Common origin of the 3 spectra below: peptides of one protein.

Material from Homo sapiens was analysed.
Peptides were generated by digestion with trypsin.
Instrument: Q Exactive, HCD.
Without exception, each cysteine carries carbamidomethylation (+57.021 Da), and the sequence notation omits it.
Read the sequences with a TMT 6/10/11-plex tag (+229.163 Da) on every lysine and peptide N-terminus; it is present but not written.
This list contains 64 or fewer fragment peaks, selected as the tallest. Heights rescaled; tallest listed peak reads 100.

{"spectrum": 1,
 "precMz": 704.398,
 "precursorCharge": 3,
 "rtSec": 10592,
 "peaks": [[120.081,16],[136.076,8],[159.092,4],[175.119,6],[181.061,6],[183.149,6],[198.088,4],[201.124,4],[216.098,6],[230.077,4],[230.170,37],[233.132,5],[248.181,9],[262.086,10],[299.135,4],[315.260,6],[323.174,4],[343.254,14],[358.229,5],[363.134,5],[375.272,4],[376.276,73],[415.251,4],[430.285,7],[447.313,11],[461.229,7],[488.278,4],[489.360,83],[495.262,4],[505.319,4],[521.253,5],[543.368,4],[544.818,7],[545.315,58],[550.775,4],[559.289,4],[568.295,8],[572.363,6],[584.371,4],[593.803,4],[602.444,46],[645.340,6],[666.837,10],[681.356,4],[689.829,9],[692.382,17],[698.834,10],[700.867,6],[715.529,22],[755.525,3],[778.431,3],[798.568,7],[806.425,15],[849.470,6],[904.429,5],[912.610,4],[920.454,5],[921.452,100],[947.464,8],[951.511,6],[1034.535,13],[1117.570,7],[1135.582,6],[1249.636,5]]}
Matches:
1. LSDFNDITNM[Oxidation]LLLK (prob. 99%)
Peak identities:
y1: 376.276
y2: 489.360
y3: 602.444
y4: 715.529
b1: 343.254
b2: 430.285
b3: 545.315
b4: 692.382
b5: 806.425
b6: 921.452
b7: 1034.535
b8: 1135.582
b9: 1249.636
y5-CH4SO: 798.568
y6-CH4SO: 912.610
b6-NH3: 904.429
b8-H2O: 1117.570
a1: 315.260
a5: 778.431
int(TN-H2O): 198.088
int(TN): 216.098
int(ND): 230.077
int(NM[Oxidation]): 262.086
int(TNM[Oxidation]): 363.134
imm(F): 120.081
whole tag: 230.170

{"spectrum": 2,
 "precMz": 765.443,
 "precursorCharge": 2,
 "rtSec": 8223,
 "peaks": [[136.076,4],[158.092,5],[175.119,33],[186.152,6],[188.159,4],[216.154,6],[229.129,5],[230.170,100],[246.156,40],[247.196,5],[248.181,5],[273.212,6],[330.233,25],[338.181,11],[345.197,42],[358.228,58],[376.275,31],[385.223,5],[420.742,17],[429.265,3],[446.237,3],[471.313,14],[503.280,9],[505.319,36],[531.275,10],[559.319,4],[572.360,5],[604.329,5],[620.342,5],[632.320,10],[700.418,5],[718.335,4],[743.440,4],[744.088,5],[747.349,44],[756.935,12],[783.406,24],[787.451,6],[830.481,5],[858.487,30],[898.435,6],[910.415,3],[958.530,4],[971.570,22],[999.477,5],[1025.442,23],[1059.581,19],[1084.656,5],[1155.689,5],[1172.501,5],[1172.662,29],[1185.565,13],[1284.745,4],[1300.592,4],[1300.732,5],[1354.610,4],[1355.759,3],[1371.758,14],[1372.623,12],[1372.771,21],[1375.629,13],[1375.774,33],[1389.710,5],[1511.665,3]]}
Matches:
1. QITQSALLAEAR (prob. 99%)
Peak identities:
y1: 175.119
y2: 246.156
y4: 446.237
y5: 559.319
y7: 743.440
y9: 958.530
y10: 1059.581
y11: 1172.662
b1: 358.228
b2: 471.313
b3: 572.360
b4: 700.418
b5: 787.451
b6: 858.487
b7: 971.570
b8: 1084.656
b9: 1155.689
b10: 1284.745
y1-NH3: 158.092
y2-NH3: 229.129
a1: 330.233
precursor-NH3++: 756.935
whole tag: 230.170

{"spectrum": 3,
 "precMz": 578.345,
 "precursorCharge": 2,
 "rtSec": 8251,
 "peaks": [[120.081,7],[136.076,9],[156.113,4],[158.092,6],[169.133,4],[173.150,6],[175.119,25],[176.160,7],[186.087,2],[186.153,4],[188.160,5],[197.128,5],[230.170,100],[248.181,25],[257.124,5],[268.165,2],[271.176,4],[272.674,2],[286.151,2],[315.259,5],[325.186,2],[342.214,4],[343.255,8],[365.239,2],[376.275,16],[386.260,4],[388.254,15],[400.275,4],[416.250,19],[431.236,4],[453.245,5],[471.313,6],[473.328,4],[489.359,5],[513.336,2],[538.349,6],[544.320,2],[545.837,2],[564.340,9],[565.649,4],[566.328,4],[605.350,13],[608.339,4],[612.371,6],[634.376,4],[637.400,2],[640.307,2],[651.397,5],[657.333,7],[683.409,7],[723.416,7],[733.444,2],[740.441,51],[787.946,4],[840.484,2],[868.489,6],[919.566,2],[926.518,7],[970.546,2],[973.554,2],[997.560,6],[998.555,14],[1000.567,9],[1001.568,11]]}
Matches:
1. WPVAGQIR (prob. 99%)
Peak identities:
y1: 175.119
y5: 544.320
b1: 416.250
b3: 612.371
b4: 683.409
b6: 868.489
y1-NH3: 158.092
y2-NH3: 271.176
y7-NH3: 723.416
a1: 388.254
int(AGQ): 257.124
int(PVA): 268.165
int(PVAG): 325.186
int(PVAGQ): 453.245
int(PVAGQI): 566.328
whole tag: 230.170

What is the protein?
DNA-dependent protein kinase catalytic subunit (PRKDC, P78527).